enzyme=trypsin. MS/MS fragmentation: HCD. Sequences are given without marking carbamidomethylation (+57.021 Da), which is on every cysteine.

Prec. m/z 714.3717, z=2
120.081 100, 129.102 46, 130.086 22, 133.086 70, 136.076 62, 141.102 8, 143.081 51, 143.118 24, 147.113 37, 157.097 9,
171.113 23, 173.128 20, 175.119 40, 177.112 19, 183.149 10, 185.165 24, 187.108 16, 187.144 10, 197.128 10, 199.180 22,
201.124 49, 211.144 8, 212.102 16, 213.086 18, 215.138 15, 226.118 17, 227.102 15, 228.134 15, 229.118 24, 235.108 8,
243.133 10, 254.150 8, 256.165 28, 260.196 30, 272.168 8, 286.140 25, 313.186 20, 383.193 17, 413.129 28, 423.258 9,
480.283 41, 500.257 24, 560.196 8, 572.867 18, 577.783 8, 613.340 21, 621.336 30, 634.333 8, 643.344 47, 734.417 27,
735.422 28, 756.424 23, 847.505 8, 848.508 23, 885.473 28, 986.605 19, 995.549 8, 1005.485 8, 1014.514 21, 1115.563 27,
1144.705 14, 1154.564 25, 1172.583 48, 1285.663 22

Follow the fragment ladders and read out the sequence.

Precursor neutral mass is 1426.729 Da (m/z 714.3717, charge state 2+).

Start at 19.018 (water plus a proton) and follow the y series from the C-terminus:
y1 147.113: +128.095 = K
y2 260.196: +113.083 = L/I
y3 423.258: +163.062 = Y
y4 480.283: +57.025 = G
y5 643.344: +163.061 = Y
y6 756.424: +113.080 = L/I
y7 885.473: +129.049 = E
y8 1014.514: +129.041 = E
y9 1115.563: +101.049 = T
y10 1172.583: +57.020 = G
y11 1285.663: +113.080 = L/I
From the end of the y ladder to the whole peptide (MH+): 142.07 = perhaps A + A

The b series goes from the N-terminus, and its starting value is a proton (1.007):
b ion 143.081: +142.074 = perhaps A + A
b ion 256.165: +113.084 = L/I
b ion 313.186: +57.021 = G
b ion 1005.485: +692.299 = an unread stretch
From the last b ion up to MH+ less water: 404.24 = an unread stretch

These steps get as far as <142.074>LGTEELYGYLK, leaving the gaps open. Each L may be isoleucine.

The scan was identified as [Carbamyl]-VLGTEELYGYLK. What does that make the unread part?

The gap of 142.074 is [Carbamyl]-V, calculated 142.074.
Its calculated mass is 1426.734 Da, and the precursor gives 1426.729.

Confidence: confident
Peak assignments: {"147.11": "y(1)", "260.20": "y(2)", "423.26": "y(3)", "480.28": "y(4)", "643.34": "y(5)", "756.42": "y(6)", "885.47": "y(7)", "1014.51": "y(8)", "1115.56": "y(9)", "1172.58": "y(10)", "1285.66": "y(11)", "143.08": "b(1)", "256.17": "b(2)", "313.19": "b(3)", "1005.49": "b(9)", "129.10": "y(1)-H2O", "130.09": "y(1)-NH3", "1154.56": "y(10)-H2O", "577.78": "y(10)-H2O++", "634.33": "y(11)-H2O++", "136.08": "imm. Y"}